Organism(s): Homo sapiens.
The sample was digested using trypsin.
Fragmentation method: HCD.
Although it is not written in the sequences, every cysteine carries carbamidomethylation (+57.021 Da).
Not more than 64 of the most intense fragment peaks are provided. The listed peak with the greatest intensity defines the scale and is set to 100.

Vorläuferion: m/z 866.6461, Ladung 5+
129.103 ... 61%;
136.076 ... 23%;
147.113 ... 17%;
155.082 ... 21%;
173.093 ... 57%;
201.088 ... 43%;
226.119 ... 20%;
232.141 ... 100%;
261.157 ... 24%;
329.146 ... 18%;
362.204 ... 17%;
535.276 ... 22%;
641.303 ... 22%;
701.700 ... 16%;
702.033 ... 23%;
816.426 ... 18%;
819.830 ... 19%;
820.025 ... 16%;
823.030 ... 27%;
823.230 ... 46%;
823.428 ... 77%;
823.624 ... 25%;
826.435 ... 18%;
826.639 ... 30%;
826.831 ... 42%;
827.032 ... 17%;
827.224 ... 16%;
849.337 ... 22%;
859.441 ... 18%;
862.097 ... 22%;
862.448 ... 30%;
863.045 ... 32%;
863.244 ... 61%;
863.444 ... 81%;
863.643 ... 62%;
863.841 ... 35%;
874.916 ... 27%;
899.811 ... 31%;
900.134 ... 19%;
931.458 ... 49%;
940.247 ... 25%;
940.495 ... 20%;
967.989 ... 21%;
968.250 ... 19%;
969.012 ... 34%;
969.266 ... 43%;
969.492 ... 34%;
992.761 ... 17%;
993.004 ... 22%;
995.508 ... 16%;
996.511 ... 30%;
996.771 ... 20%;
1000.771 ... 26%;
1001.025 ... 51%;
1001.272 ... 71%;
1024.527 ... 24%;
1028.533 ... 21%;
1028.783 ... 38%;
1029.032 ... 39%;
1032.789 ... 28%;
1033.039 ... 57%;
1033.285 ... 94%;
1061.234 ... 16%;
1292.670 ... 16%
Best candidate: AEQQDSGRLYLENKIHTLELKLEESHNRFSATEVTNK at M+1 [60%]; alternatively AEQQDSGRLYLEN(deam)KIHTLELKLEESHNRFSATEVTNK [20%]; alternatively AEQQ(deam)DSGRLYLENKIHTLELKLEESHNRFSATEVTNK [10%]
Source protein: Cell cycle and apoptosis regulator protein 2 (CCAR2, Q8N163) | Species: Homo sapiens | Measured neutral mass: 4328.194 Da (M+1 peak)
Labelled peaks under the best match: 863.444 = precursor-NH3(5+) iso2, 863.643 = precursor-NH3(5+) iso3, 129.103 = y1-H2O, 863.244 = precursor-NH3(5+) iso1, 173.093 = a2, 931.458 = y16(2+), 201.088 = b2, 863.045 = precursor-NH3(5+), 996.511 = y9, 826.639 = y35(5+) iso1, 874.916 = y15(2+), 261.157 = y2, 702.033 = y18(3+) iso1, 136.076 = Y immonium, 329.146 = b3, 826.435 = y35(5+), 147.113 = y1, 362.204 = y3, 701.700 = y18(3+), 995.508 = y17(2+)